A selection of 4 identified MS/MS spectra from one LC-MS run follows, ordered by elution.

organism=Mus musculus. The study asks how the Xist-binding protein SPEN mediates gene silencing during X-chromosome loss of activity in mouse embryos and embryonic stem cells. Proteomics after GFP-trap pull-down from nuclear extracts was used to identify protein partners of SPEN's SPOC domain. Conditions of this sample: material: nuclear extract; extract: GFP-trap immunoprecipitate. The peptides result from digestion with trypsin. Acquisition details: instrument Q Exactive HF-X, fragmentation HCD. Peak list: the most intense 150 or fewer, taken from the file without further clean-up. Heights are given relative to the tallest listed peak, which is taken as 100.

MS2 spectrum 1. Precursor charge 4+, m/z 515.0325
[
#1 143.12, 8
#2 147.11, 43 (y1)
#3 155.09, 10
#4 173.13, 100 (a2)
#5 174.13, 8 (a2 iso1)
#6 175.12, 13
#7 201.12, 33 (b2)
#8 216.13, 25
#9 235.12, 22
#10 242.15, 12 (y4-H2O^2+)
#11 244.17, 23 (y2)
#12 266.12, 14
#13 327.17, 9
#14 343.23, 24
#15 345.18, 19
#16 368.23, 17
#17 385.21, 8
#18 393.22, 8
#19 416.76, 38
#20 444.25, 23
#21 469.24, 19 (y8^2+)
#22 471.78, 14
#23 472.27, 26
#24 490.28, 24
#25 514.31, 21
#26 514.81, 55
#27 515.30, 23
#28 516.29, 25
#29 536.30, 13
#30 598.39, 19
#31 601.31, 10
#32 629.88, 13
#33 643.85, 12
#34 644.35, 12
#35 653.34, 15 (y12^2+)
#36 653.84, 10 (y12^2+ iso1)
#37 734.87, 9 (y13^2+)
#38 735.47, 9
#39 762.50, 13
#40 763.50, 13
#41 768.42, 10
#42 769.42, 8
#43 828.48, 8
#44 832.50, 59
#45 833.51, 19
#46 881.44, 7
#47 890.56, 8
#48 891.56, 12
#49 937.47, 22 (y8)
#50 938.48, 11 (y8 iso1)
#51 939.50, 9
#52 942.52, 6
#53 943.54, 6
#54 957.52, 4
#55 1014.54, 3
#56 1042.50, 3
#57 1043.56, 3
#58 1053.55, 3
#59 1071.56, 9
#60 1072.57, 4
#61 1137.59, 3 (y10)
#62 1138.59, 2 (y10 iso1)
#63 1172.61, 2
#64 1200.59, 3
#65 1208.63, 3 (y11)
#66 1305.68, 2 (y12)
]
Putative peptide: SILFKYPASLPDSHKEPK [0.90]
Bond coverage: 8 of 17 | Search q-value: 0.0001
Looks chimeric with: SKEVINRPFTNESLQPHALAPVK (5+), giving b2 216.13, y3 343.23, b3 345.18, b4 444.25, y6 598.39, y8 832.50

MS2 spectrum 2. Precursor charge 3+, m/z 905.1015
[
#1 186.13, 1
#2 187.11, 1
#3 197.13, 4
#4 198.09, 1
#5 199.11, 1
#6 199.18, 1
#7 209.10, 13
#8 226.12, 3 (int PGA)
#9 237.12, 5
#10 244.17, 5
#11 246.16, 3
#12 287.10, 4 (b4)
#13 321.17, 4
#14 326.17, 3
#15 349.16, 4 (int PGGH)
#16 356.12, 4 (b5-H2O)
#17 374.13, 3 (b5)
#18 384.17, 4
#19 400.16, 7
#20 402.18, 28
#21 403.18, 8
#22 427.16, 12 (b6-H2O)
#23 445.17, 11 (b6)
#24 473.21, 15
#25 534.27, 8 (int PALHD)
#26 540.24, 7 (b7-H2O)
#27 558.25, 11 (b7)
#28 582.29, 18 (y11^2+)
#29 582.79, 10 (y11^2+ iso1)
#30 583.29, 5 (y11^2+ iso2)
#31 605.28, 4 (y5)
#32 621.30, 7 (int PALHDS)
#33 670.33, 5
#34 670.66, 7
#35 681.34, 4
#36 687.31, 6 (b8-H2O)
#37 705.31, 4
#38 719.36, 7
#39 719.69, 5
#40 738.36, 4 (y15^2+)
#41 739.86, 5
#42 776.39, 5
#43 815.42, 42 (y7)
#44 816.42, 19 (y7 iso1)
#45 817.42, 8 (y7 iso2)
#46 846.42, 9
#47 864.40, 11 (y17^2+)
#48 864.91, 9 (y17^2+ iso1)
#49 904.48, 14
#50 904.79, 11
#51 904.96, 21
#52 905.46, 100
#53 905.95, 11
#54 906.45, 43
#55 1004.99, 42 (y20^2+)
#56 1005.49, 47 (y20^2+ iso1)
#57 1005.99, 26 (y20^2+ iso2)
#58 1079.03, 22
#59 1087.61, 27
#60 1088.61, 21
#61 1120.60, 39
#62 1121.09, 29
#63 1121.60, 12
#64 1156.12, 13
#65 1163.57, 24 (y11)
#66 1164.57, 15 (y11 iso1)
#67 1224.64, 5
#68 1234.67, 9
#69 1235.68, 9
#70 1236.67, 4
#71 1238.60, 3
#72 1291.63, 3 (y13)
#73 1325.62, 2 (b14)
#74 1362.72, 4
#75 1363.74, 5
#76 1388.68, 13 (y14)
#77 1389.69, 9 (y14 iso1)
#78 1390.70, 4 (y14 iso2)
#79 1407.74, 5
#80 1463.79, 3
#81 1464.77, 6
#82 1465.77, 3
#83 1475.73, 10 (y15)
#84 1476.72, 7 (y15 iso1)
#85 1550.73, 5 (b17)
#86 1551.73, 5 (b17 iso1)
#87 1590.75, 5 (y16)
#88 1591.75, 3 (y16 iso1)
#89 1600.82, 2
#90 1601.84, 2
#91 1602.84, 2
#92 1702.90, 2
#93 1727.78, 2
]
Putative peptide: DGGGSALFPALHDSPGAPGGHPLNGQMR [0.90]
Bond coverage: 13 of 27 | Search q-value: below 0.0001

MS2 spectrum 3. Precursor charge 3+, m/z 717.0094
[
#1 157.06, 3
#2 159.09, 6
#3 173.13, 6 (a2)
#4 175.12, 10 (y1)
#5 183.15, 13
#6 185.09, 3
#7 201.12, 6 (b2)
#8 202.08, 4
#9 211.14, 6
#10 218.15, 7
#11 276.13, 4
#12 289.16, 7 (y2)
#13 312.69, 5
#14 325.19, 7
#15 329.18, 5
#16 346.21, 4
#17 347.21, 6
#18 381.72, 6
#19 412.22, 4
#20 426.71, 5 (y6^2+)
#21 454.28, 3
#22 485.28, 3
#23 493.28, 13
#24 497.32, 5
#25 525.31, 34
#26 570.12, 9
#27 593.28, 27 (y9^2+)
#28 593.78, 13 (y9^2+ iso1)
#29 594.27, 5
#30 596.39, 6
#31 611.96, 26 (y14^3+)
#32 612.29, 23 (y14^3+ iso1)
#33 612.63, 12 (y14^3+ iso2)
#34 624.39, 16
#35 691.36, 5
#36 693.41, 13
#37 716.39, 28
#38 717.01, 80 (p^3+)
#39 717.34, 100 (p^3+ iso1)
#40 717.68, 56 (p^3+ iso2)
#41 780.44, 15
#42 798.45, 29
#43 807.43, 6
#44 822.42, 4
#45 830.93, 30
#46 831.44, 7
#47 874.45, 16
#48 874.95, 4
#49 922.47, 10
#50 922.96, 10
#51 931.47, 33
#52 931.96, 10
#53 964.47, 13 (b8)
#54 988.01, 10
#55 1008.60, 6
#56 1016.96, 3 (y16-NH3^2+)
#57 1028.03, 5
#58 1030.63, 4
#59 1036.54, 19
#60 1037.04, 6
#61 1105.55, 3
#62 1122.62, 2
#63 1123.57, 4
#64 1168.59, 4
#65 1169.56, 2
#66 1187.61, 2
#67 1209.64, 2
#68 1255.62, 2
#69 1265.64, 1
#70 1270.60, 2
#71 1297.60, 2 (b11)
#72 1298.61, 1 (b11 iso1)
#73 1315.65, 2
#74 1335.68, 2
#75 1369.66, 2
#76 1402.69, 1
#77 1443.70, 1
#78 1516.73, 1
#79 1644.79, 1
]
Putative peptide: VTDYRITDFGEFMRENR [0.90]
Bond coverage: 6 of 16 | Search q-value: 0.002

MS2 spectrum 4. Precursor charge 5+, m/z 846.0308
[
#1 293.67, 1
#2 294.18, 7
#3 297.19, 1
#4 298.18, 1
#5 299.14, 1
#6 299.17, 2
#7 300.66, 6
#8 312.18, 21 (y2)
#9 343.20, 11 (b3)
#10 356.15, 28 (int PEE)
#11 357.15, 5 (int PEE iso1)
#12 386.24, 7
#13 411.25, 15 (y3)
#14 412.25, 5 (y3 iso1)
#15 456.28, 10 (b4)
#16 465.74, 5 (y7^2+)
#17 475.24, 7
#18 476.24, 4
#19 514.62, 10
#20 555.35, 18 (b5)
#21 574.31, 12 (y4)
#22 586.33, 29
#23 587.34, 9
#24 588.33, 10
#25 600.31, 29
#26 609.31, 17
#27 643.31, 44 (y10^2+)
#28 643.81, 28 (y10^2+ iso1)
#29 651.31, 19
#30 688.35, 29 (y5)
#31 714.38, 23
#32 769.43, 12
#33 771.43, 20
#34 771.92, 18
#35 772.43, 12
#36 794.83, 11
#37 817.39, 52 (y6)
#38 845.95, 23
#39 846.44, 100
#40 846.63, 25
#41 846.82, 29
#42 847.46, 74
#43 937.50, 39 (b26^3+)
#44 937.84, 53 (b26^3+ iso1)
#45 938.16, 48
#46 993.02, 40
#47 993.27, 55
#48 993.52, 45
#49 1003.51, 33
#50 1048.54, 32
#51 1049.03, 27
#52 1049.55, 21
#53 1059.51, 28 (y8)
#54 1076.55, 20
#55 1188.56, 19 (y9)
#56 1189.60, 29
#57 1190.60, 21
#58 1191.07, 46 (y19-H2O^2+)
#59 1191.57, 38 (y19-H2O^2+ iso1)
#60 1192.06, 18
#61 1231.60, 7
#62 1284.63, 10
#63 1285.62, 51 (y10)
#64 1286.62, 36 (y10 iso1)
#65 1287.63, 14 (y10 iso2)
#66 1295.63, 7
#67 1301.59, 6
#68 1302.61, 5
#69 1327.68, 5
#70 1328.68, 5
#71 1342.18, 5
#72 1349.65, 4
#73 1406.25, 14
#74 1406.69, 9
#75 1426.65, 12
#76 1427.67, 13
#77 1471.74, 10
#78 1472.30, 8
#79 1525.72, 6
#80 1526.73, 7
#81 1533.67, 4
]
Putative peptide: KDVLVATDVASKGLDFPAIQHVINYDMPEEIENYVHR [0.90]
Bond coverage: 13 of 36 | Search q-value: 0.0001